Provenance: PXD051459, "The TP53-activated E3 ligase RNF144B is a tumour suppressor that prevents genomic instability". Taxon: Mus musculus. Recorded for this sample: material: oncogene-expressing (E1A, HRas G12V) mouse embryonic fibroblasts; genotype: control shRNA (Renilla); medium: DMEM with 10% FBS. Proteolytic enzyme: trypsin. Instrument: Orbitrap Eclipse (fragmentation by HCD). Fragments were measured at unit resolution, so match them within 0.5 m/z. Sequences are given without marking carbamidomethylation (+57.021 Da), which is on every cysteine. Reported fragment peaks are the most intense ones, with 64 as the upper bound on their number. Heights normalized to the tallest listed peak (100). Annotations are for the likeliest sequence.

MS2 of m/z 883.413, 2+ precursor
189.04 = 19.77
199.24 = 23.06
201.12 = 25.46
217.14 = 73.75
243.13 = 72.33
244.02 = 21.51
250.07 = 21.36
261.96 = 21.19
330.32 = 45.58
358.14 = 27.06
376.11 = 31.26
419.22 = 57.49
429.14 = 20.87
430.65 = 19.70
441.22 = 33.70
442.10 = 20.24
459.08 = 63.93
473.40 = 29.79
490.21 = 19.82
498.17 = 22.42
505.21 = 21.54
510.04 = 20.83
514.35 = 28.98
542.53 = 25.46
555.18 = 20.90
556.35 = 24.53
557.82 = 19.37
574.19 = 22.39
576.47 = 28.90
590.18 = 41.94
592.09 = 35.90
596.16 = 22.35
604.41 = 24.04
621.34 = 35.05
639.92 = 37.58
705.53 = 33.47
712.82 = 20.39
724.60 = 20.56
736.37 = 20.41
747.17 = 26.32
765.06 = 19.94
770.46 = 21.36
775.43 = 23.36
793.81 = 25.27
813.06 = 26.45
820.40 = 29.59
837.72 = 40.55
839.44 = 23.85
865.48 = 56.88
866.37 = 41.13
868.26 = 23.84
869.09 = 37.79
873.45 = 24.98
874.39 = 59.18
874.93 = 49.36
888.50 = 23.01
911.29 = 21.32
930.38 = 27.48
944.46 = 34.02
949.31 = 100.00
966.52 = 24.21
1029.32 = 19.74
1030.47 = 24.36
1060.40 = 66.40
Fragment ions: 189.04 a_2+, 217.14 b_2+, 330.32 b_3+, 358.14 y_3-H2O+, 376.11 y_3+, 441.22 b_4-H2O+, 459.08 b_4+, 505.21 y_4+, 574.19 y_5-H2O+, 590.18 b_5+, 592.09 y_5+, 705.53 y_6+, 775.43 y_13++, 820.40 y_7+, 874.39 parent-H2O++, 949.31 y_8+
Top candidate: SELEMVQEDLSETQK
Certainty: 99%
PTMs: none
Calculated monoisotopic mass: 1764.8088 Da
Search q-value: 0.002
Protein: Golgin subfamily A member 3 (Golga3, P55937)
Protein's organism: Mus musculus
Order not shown by the fragments: S1-E2, V6-Q7, T13-K15